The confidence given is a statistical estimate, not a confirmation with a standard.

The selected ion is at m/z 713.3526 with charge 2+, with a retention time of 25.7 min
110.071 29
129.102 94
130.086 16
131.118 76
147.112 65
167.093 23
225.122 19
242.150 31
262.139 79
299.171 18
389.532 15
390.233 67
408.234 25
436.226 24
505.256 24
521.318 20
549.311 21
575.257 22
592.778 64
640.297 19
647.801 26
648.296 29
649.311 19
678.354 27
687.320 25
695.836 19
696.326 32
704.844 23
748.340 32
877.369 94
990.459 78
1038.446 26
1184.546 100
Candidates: {"LQGHLENEDKDK": "firm, 99%"}
Mods: none
Share of listed intensity explained: 80%
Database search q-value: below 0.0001
Protein: Biotin--protein ligase (Hlcs, Q920N2)
Protein's organism: Mus musculus
Measured neutral mass: 1424.691 Da
Fragment matches:
110.071,immonium H
129.102,y1-H2O
130.086,y1-NH3
147.112,y1
225.122,b2-NH3
242.150,b2
262.139,y2
299.171,b3
390.233,y3
408.234,a4
436.226,b4
505.256,y4
521.318,a5
549.311,b5
592.778,y10++
640.297,b11++
647.801,y11-H2O++
648.296,y11-NH3++
678.354,b6
704.844,precursor-NH3++
748.340,y6
877.369,y7
990.459,y8
1184.546,y10

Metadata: The analysed material came from Mus musculus. Proximity-labeled proteins enriched, separated by gel; gel slices reduced (DTT), alkylated (iodoacetamide), trypsin-digested in-gel, peptides extracted with 80% ACN/0.1% TFA; LC-MS/MS on Q Exactive. Sample conditions: treatment: proximity labeling with Lamp1 bait. Proteolysis: trypsin. The instrument in this experiment was Q Exactive; ions were fragmented by HCD.